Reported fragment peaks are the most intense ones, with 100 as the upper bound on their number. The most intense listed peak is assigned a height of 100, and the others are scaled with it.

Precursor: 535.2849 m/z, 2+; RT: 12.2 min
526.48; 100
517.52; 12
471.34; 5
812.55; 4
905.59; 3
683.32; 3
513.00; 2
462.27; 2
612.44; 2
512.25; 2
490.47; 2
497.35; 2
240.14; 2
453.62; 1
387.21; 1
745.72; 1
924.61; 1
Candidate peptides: {"EKEASHQLK": "99%"}
Chemical formula: C45H76N14O16
Calculated monoisotopic mass: 1068.5564 Da
Mass error: -1.1 ppm
Bonds covered: 3 of 8
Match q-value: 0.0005
From protein: Early endosome antigen 1 (EEA1, Q15075)
Protein positions: 922-930
Organism: Homo sapiens
Peak annotations:
ion	m/z
y5	612.44
y6	683.32
y7	812.55
b3	387.21
b2-18	240.14
b8-18	905.59
a5	517.52
prec-18^2	526.48

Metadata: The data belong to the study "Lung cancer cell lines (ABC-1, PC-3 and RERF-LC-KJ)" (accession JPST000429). Material from Homo sapiens was analysed. Experimental condition: strain: PC-3; material: cells; health: lung adenocarcinoma. Cleaved with trypsin. Fragment spectra were generated by CID and measured on LTQ Orbitrap. Low-resolution MS/MS; allow 0.5 m/z on fragment masses.